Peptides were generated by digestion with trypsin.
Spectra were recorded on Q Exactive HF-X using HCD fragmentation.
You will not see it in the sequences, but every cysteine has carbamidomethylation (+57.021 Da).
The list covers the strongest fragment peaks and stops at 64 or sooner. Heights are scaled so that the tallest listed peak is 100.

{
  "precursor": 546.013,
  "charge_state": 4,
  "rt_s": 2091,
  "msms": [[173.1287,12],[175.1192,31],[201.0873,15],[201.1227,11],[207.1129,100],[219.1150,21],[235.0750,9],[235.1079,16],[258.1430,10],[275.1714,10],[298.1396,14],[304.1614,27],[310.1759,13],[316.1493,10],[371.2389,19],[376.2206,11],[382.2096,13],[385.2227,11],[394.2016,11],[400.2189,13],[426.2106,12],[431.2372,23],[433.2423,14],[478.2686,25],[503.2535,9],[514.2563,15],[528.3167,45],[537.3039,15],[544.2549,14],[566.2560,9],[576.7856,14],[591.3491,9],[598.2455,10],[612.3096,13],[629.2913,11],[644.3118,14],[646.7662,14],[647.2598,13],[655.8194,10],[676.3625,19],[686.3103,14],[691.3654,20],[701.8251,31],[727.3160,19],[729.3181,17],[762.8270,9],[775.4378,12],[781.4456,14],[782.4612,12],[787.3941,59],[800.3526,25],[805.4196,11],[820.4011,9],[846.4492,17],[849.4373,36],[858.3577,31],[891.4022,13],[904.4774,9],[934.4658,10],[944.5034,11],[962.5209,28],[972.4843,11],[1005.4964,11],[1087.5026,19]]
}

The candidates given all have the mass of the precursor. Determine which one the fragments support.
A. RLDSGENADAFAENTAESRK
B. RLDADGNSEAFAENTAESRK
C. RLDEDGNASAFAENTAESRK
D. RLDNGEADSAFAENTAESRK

Which one? C, RLDEDGNASAFAENTAESRK.

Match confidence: 90%
Annotated peaks: 691.3654 y6, 805.4196 y7, 934.4658 y8, 1005.4964 y9, 503.2535 y9 2+, 576.7856 y10 2+, 612.3096 y11 2+, 655.8194 y12 2+, 385.2227 b3, 514.2563 b4, 629.2913 b5, 686.3103 b6, 800.3526 b7, 787.3941 y7-H2O, 394.2016 y7-H2O 2+
Likely co-fragmented peptide: KLEELPAYK (2+), giving 310.1759 y2, 478.2686 y4, 591.3491 y5, 781.4456 b7, 849.4373 y7, 944.5034 b8, 962.5209 y8